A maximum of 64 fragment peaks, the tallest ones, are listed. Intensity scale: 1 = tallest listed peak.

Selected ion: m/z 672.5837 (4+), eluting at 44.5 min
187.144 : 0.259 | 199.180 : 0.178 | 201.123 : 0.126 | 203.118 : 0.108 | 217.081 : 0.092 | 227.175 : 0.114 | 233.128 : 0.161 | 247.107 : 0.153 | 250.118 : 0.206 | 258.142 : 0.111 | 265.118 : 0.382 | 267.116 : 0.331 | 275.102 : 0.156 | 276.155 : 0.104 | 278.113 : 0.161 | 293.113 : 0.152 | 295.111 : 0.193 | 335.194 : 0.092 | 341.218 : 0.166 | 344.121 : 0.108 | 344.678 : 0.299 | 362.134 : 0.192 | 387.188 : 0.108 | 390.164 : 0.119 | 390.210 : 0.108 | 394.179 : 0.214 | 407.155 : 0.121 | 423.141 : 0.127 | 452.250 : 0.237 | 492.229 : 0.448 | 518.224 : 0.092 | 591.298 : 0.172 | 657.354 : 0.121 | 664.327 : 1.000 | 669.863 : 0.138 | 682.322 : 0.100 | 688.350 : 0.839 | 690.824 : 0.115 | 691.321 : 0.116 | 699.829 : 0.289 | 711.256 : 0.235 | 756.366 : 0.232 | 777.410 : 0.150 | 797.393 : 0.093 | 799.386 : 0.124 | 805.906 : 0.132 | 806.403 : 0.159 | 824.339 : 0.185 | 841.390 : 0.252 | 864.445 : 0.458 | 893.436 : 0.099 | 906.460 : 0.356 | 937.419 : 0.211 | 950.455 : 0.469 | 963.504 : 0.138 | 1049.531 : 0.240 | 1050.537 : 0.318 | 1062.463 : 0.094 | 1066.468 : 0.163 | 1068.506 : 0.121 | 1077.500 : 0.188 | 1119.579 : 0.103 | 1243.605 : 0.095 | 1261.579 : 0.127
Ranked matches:
1. AKDTSSEEVNLSHIVPYEPVSEEK: 0.90
Modifications: none
Formula: C116H183N29O44
Calculated monoisotopic mass: 2686.2974 Da
Precursor error: +3.1 ppm
Share of listed intensity explained: 31%
Bonds covered: 9 of 23
Taxon: Canis lupus
Residues the ladder does not order: A1-S6, E7-S12, P16-E18, S21-E22, E23-K24
Annotation:
- 258.14: y2-H2O
- 276.16: y2
- 344.68: y6^2
- 387.19: y3-H2O
- 390.16: PYE internal
- 492.23: y4
- 591.30: y5
- 688.35: y6
- 690.82: b13-H2O^2
- 691.32: b13-NH3^2
- 699.83: b13^2
- 756.37: b14^2
- 797.39: b15-NH3^2
- 799.39: y7-H2O
- 805.91: b15^2
- 806.40: b15^2 isotope
- 1049.53: y18^2
- 1077.50: y9
- 1261.58: b12

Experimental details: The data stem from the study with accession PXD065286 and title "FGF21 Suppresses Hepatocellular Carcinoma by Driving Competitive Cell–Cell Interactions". The sample was prepared from Canis lupus familiaris. Digestion protease: trypsin. Mass spectrometer: Q Exactive.